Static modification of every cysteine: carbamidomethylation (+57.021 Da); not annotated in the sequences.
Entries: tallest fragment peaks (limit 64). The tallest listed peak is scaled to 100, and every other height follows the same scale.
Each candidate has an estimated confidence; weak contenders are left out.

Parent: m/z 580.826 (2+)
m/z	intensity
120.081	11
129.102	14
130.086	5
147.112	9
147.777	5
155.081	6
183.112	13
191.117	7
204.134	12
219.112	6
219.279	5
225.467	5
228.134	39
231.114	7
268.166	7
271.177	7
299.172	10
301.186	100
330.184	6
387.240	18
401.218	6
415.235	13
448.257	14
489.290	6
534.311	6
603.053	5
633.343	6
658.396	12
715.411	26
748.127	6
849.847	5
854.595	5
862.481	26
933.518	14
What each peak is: 120.081 (Imm-F), 129.102 (y1-H2O), 130.086 (y1-NH3), 147.112 (y1), 155.081 (internal-GP), 191.117 (internal-AF-CO), 204.134 (y2), 219.112 (internal-AF), 228.134 (b3), 268.166 (internal-GPL), 271.177 (a4), 299.172 (b4), 301.186 (y3), 415.235 (internal-FGPL), 448.257 (y4), 658.396 (y6), 715.411 (y7), 862.481 (y8), 933.518 (y9)
Peptide: AGVAFGPLFPGK (99%)
Molecular formula: C57H85N13O13; Calculated monoisotopic mass: 1159.6390 Da; Matched intensity: 76%; Bonds covered: 8 of 11; Neutral mass: 1159.637 Da

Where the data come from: Proteins were subjected to digestion with trypsin. The peptide ions were fragmented by HCD; the mass spectrometer was Q Exactive HF.